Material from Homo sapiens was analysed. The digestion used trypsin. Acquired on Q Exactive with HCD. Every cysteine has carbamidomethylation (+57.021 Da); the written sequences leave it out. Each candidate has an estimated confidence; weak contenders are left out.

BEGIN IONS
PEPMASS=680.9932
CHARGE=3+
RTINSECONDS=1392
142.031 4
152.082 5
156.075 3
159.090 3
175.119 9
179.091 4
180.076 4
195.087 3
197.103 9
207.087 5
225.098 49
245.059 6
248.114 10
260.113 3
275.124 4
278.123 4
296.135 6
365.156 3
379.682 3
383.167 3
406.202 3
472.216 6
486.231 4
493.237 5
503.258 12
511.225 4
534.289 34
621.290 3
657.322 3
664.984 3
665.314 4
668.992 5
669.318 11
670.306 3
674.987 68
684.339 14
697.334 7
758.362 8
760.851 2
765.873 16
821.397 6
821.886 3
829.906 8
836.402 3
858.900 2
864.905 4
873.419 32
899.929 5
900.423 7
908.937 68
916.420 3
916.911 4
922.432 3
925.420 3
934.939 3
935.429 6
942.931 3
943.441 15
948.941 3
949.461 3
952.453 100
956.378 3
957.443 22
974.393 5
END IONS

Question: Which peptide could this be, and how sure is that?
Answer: {"HSASQYGQDTIRGHPGSSR": "high, 99%"}

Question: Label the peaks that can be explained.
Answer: 175.119 (y(1)) | 406.202 (y(4)) | 503.258 (y(5)) | 697.334 (y(7)) | 534.289 (y(10)^2) | 684.339 (y(13)^2) | 765.873 (y(14)^2) | 829.906 (y(15)^2) | 873.419 (y(16)^2) | 908.937 (y(17)^2) | 952.453 (y(18)^2) | 225.098 (b(2)) | 296.135 (b(3)) | 383.167 (b(4)) | 511.225 (b(5)) | 974.393 (b(9)) | 486.231 (y(5)-17) | 821.397 (y(15)-17^2) | 864.905 (y(16)-17^2) | 899.929 (y(17)-18^2) | 900.423 (y(17)-17^2) | 943.441 (y(18)-18^2) | 207.087 (b(2)-18) | 278.123 (b(3)-18) | 365.156 (b(4)-18) | 956.378 (b(9)-18) | 760.851 (b(14)-18^2) | 925.420 (b(18)-17^2) | 197.103 (a(2)) | 674.987 (precursor-18^3) | 195.087 (int(GH))

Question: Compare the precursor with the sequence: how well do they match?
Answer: Against the calculated m/z of 680.9913, the error is +2.7 ppm.